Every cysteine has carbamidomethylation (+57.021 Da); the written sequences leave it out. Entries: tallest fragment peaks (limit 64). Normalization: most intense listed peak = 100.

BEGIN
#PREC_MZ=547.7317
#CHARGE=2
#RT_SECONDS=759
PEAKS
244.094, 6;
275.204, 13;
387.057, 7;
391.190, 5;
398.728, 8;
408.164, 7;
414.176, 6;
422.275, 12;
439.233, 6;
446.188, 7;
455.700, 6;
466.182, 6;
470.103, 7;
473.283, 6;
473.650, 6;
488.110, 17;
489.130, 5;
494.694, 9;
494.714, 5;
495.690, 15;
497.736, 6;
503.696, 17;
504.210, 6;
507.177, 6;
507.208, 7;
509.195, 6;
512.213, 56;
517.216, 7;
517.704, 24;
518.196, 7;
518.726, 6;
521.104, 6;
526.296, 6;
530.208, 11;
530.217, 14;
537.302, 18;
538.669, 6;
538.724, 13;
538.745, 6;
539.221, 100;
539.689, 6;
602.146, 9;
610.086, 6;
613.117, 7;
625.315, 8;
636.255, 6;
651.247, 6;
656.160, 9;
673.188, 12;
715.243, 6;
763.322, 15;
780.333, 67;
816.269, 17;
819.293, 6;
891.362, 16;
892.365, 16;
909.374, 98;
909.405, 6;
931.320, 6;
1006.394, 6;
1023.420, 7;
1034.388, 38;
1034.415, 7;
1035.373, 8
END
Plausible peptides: {"ANEY[Phospho]DFKK": "99%"}
Modifications: phosphorylation on Y4 | Precursor mass error: +0.6 ppm | Explained intensity: 58% | Bond coverage: 6 of 7 | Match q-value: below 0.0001 | Protein: Nuclear pore complex protein Nup133 (NUP133, Q8WUM0)
Identified fragments: 539.221 (parent-17^2+), 909.374 (y6), 780.333 (y5), 512.213 (y7^2+), 537.302 (y4), 488.110 (int. EY[Phospho]D), 503.696 (y7-17^2+), 892.365 (y6-18 isotope), 891.362 (y6-18), 275.204 (y2), 538.724 (parent-18^2+), 673.188 (b5), 422.275 (y3), 656.160 (b5-17), 602.146 (int. NEY[Phospho]D), 1023.420 (y7), 446.188 (y6-18^2+), 931.320 (b7-17), 1006.394 (y7-17), 244.094 (int. NE)

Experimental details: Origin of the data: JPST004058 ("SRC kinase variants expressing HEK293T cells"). Taxon: Homo sapiens. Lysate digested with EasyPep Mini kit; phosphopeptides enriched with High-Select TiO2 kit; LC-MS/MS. Recorded for this sample: strain: HEK293T; material: cell lysate; extract: TiO2 phosphopeptide enrichment. The peptides come from proteins digested with trypsin.